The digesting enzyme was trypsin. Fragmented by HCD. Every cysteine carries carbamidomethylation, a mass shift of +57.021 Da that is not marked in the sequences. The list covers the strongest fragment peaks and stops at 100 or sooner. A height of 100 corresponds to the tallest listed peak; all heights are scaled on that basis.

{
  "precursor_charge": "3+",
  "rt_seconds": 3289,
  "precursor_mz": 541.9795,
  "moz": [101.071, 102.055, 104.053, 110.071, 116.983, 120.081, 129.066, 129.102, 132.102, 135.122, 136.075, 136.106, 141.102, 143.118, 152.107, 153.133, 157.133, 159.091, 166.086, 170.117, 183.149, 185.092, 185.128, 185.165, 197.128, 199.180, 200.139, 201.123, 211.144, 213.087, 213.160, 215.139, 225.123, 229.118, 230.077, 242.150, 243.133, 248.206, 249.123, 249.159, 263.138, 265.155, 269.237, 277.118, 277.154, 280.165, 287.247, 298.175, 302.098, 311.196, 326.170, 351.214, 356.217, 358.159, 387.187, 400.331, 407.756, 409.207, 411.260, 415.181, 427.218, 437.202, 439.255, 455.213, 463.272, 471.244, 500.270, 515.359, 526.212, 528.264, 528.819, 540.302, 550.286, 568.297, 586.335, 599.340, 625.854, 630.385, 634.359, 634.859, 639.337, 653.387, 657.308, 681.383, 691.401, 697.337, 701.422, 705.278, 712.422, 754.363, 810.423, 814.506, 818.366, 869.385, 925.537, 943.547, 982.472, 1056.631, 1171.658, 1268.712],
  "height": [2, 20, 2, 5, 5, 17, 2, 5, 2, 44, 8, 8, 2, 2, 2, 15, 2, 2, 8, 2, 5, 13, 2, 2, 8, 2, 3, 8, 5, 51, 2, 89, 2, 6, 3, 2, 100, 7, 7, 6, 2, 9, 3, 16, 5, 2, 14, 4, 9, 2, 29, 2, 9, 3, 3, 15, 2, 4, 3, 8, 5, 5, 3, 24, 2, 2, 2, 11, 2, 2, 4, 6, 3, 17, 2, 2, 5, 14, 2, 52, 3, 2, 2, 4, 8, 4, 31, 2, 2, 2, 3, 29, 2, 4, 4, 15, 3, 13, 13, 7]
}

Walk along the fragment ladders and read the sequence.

The precursor appears at m/z 541.9795 with charge 3+; its neutral mass is 1622.917 Da.

Reading the y ions from the C-terminus, with water plus a proton (19.018) as the start:
y1 153.133: +134.115 = K(+6.02)
y2 287.247: +134.114 = K(+6.02)
y3 400.331: +113.084 = L/I
y4 515.359: +115.028 = D
y5 630.385: +115.026 = D
y6 701.422: +71.037 = A
y7 814.506: +113.084 = L/I
y8 943.547: +129.041 = E
y9 1056.631: +113.084 = L/I
y10 1171.658: +115.027 = D
y11 1268.712: +97.054 = P
Subtract the last y ion from the whole peptide (MH+): 355.21 = a gap (residues unknown)

b ladder, starting at 1.007 for a proton, read from the N-terminus:
b2 243.133: +242.126 = maybe E + L/I, or K + N; order not shown
b3 356.217: +113.084 = L/I
b5 568.297: +212.080 = maybe D + P; order not shown
b6 681.383: +113.086 = L/I
b7 810.423: +129.040 = E

What the steps support is {242.126}LPDLELADDLK[Label:13C(6)]K[Label:13C(6)]; they leave the rest open. L stands for leucine or isoleucine, which have the same mass.

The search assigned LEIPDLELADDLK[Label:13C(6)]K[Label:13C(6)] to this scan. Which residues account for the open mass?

LE accounts for the 242.126 gap (calc. 242.127).
Whole peptide: calculated 1622.917 Da, measured 1622.917.

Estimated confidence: 0.99
Ion assignments: 102.055 [imm E], 135.122 [y1-H2O], 136.106 [y1-NH3], 153.133 [y1], 157.133 [int. LA-CO], 183.149 [int. IP-CO], 185.092 [int. PD-CO], 185.128 [int. LA], 201.123 [int. DL-CO], 211.144 [int. IP], 213.087 [int. PD], 215.139 [a2], 225.123 [b2-H2O], 229.118 [int. DL], 243.133 [b2], 248.206 [int. LK[Label:13C(6)]], 269.237 [y2-H2O], 287.247 [y2], 302.098 [int. ADD], 326.170 [int. IPD], 351.214 [y6(2+)], 356.217 [b3], 358.159 [int. DLE], 400.331 [y3], 407.756 [y7(2+)], 415.181 [int. LADD], 439.255 [int. IPDL], 455.213 [int. EIPD], 463.272 [y8-H2O(2+)], 471.244 [int. DLEL], 515.359 [y4], 528.819 [y9(2+)], 540.302 [a5], 550.286 [b5-H2O], 568.297 [b5], 586.335 [y10(2+)], 625.854 [y11-H2O(2+)], 630.385 [y5], 634.859 [y11(2+)], 639.337 [int. PDLELA], 653.387 [a6], 681.383 [b6], 691.401 [y12(2+)], 701.422 [y6], 810.423 [b7], 814.506 [y7], 925.537 [y8-H2O], 943.547 [y8], 1056.631 [y9], 1171.658 [y10], 1268.712 [y11]